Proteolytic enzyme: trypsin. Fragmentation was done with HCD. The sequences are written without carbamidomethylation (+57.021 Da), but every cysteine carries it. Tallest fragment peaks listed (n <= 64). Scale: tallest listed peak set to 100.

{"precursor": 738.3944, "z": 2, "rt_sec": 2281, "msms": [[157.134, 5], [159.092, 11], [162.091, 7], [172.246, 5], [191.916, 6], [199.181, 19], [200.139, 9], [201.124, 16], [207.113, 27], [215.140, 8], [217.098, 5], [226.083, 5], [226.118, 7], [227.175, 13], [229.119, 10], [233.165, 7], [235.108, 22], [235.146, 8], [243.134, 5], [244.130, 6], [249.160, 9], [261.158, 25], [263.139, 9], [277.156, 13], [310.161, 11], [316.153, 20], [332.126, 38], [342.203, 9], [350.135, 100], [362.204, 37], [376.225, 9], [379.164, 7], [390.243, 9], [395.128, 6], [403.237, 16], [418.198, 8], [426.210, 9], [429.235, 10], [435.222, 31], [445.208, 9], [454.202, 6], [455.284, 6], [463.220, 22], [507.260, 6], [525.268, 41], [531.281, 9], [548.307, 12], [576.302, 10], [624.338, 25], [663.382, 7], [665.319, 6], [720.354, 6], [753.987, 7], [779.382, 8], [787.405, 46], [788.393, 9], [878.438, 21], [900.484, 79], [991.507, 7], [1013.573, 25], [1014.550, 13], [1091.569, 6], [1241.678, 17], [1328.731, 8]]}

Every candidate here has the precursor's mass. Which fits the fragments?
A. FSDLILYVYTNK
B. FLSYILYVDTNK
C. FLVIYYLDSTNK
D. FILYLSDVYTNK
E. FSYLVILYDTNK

FSDLILYVYTNK (A).

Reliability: confident, 99%
Ions assigned:
199.18 internal LI-CO
201.12 internal DL-CO
207.11 a2
217.10 b2-H2O
227.18 internal LI
229.12 internal DL
235.11 b2
235.15 internal YV-CO
244.13 y2-NH3
249.16 internal LY-CO
261.16 y2
263.14 internal YV
277.16 internal LY
316.15 internal SDL
332.13 b3-H2O
342.20 internal DLI
350.14 b3
362.20 y3
376.23 internal LYV
379.16 internal YTN
390.24 internal ILY
429.24 internal SDLI
435.22 a4
445.21 b4-H2O
455.28 internal DLIL
463.22 b4
507.26 y4-H2O
525.27 y4
548.31 a5
576.30 b5
624.34 y5
787.41 y6
900.48 y7
1013.57 y8
1241.68 y10